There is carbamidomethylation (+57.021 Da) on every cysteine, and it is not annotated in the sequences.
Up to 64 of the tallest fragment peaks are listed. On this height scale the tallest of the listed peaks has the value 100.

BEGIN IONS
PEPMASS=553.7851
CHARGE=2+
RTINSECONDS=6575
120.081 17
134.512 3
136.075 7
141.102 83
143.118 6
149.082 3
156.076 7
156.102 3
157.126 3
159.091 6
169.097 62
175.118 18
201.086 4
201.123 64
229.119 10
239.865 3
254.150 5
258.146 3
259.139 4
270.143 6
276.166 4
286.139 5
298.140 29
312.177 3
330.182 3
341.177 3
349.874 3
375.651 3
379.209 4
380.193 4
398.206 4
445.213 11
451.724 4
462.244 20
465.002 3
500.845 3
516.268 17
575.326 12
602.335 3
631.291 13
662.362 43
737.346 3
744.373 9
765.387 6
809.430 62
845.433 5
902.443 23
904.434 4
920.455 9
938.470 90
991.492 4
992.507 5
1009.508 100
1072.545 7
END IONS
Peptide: PAEFSIWTR, 99%
Mods: none; Calculated mass: 1105.5556 Da; Precursor mass error: +0.0 ppm; Explained intensity: 76%; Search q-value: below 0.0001; Specificity: one end was not made by the enzyme; Residues the ladder does not order: none
Peak identities:
imm. F 120.081
a_2 141.102
imm. W 159.091
b_2 169.097
y_1 175.118
int. AE 201.086
int. SI 201.123
y_2-NH3 259.139
a_3 270.143
y_2 276.166
b_3 298.140
y_3 462.244
y_4 575.326
y_5 662.362
y_6 809.430
y_7-H2O 920.455
y_7 938.470
y_8-H2O 991.492
y_8 1009.508

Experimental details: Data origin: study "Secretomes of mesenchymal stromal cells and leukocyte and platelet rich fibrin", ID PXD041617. Source species: Homo sapiens. The sample: material: L-PRF conditioned medium; extract: conditioned medium, 3 kDa ultrafiltration. The digest was prepared with trypsin. Note that the data were acquired on LTQ Orbitrap Elite with HCD fragmentation.